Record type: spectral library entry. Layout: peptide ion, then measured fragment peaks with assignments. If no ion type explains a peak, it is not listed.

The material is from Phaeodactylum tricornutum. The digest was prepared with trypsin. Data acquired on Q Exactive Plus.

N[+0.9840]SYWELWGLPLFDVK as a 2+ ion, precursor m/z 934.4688
1) 129.102 : 6.1 <y1-H2O>
2) 130.086 : 6.7 <y1-NH3>
3) 136.075 : 68.4 <imm. Y>
4) 147.112 : 11.5 <y1>
5) 159.091 : 35.1 <imm. W>
6) 183.149 : 10.9 <LP-CO internal>
7) 203.065 : 3.7 <b2>
8) 211.144 : 17.7 <LP internal>
9) 228.169 : 3.9 <y2-H2O>
10) 246.180 : 20.1 <y2>
11) 268.164 : 4.4 <GLP internal>
12) 316.128 : 19.1 <WE internal>
13) 322.154 : 11.0 <YW-CO internal>
14) 338.134 : 3.4 <a3>
15) 348.118 : 22.9 <b3-H2O>
16) 350.149 : 16.3 <YW internal>
17) 357.191 : 5.5 <LWG internal>
18) 358.212 : 7.6 <PLF internal>
19) 361.207 : 15.8 <y3>
20) 366.129 : 14.3 <b3>
21) 429.212 : 10.0 <WEL internal>
22) 473.238 : 54.3 <PLFD internal>
23) 479.191 : 12.8 <YWE internal>
24) 486.231 : 3.9 <ELWG internal>
25) 508.276 : 22.3 <y4>
26) 524.211 : 7.3 <a4>
27) 534.194 : 4.7 <b4-H2O>
28) 552.206 : 10.2 <b4>
29) 566.220 : 3.4 <SYWE internal>
30) 572.307 : 15.2 <PLFDV internal>
31) 592.272 : 4.5 <YWEL internal>
32) 653.254 : 6.4 <a5>
33) 663.239 : 8.8 <b5-H2O>
34) 681.249 : 17.7 <b5>
35) 700.405 : 4.2 <y6-H2O>
36) 718.411 : 100.0 <y6>
37) 776.319 : 4.3 <b6-H2O>
38) 794.332 : 9.8 <b6>
39) 831.495 : 13.0 <y7>
40) 888.516 : 47.3 <y8>
41) 1037.433 : 5.2 <b8>
42) 1074.596 : 34.7 <y9>
43) 1187.682 : 15.7 <y10>
44) 1316.720 : 11.4 <y11>
45) 1502.789 : 3.3 <y12>
Chance of being right: 99%

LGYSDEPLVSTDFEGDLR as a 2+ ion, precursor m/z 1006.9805
1) 143.117 : 11.5 <a2>
2) 171.112 : 8.6 <b2>
3) 175.118 : 32.4 <y1>
4) 183.149 : 12.5 <PL-CO internal>
5) 193.096 : 8.5 <GY-CO internal>
6) 203.066 : 5.6 <SD internal>
7) 211.143 : 19.3 <PL internal>
8) 221.091 : 6.7 <GY internal>
9) 223.107 : 20.9 <YS-CO internal>
10) 245.075 : 6.0 <DE internal>
11) 251.101 : 17.5 <YS internal>
12) 288.202 : 67.0 <y2>
13) 310.211 : 6.6 <PLV internal>
14) 332.109 : 8.3 <SDE internal>
15) 334.175 : 5.8 <b3>
16) 403.194 : 5.6 <b4-H2O>
17) 460.252 : 10.2 <y4>
18) 518.219 : 6.1 <b5-H2O>
19) 536.232 : 5.8 <b5>
20) 665.278 : 6.4 <b6>
21) 736.360 : 31.0 <y6>
22) 851.393 : 6.9 <y7>
23) 952.433 : 20.5 <y8>
24) 1039.466 : 76.9 <y9>
25) 1251.619 : 9.1 <y11>
26) 1331.655 : 7.6 <y12-NH3>
27) 1348.670 : 100.0 <y12>
28) 1679.772 : 7.9 <y15>
Chance of being right: 99%

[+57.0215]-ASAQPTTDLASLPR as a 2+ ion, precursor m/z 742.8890
1) 131.081 : 2.4 <SA-CO internal>
2) 159.076 : 6.7 <SA internal>
3) 171.112 : 1.7 <PT-CO internal>
4) 175.119 : 4.0 <y1>
5) 188.102 : 7.4 <a2>
6) 198.087 : 19.4 <b2-H2O>
7) 199.106 : 2.0 <PT internal>
8) 200.102 : 5.5 <AQ internal>
9) 211.143 : 1.4 <LP internal>
10) 216.097 : 25.8 <b2>
11) 255.144 : 2.3 <y2-NH3>
12) 259.140 : 2.0 <a3>
13) 269.124 : 25.6 <b3-H2O>
14) 272.171 : 10.4 <y2>
15) 287.134 : 11.5 <b3>
16) 385.255 : 2.6 <y3>
17) 397.180 : 1.7 <b4-H2O>
18) 415.190 : 9.1 <b4>
19) 472.286 : 6.1 <y4>
20) 528.265 : 1.4 <PTTDL internal>
21) 535.794 : 6.0 <y10²⁺>
22) 543.323 : 6.9 <y5>
23) 590.818 : 6.9 <y11-H2O²⁺>
24) 656.408 : 15.8 <y6>
25) 771.434 : 4.9 <y7>
26) 872.483 : 6.1 <y8>
27) 973.527 : 5.5 <y9>
28) 1052.571 : 5.2 <y10-H2O>
29) 1070.582 : 100.0 <y10>
30) 1180.634 : 1.8 <y11-H2O>
31) 1181.617 : 6.2 <y11-NH3>
32) 1198.641 : 6.8 <y11>
33) 1269.678 : 8.4 <y12>
34) 1356.704 : 1.7 <y13>
Chance of being right: 85%